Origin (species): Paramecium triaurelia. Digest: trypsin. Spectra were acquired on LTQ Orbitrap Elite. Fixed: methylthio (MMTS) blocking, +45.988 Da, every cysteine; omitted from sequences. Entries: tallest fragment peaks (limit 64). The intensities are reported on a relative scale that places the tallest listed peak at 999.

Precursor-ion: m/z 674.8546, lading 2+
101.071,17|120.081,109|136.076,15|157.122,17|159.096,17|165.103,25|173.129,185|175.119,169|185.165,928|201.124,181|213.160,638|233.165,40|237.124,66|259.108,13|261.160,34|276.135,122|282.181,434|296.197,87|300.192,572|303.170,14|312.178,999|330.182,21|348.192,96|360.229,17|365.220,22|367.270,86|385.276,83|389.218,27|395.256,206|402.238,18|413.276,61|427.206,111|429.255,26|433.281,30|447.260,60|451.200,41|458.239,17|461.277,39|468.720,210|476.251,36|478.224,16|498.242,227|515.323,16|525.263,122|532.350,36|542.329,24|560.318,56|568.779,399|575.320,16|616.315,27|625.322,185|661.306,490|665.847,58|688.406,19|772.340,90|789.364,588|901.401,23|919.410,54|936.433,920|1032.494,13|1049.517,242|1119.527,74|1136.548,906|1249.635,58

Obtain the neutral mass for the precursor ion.
Neutral mass = 2 × (m/z − 1.00728) = 1347.695 Da.

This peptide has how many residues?
The peptide has 11 residues.

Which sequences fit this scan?
VLSLFQYADHR (high)

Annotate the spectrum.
{"immonium Q": 101.071, "immonium F": 120.081, "immonium Y": 136.076, "int(LS-CO)": 173.129, "y1": 175.119, "a2": 185.165, "int(LS)": 201.124, "b2": 213.160, "int(LF-CO)": 233.165, "int(LF)": 261.160, "int(FQ)": 276.135, "b3-H2O": 282.181, "b3": 300.192, "y2": 312.178, "int(SLF-H2O)": 330.182, "int(SLF)": 348.192, "int(LFQ)": 389.218, "b4": 413.276, "y3": 427.206, "int(LSLF)": 461.277, "y7++": 468.720, "int(SLFQ)": 476.251, "y4": 498.242, "y8++": 525.263, "b5-H2O": 542.329, "y9++": 568.779, "y10-H2O++": 616.315, "y10++": 625.322, "y5": 661.306, "p-H2O++": 665.847, "b6": 688.406, "y6-NH3": 772.340, "y6": 789.364, "y7-NH3": 919.410, "y7": 936.433, "y8-NH3": 1032.494, "y8": 1049.517, "y9-NH3": 1119.527, "y9": 1136.548, "y10": 1249.635}

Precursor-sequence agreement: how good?
The deviation from the calculated m/z of 674.8540 is +0.8 ppm.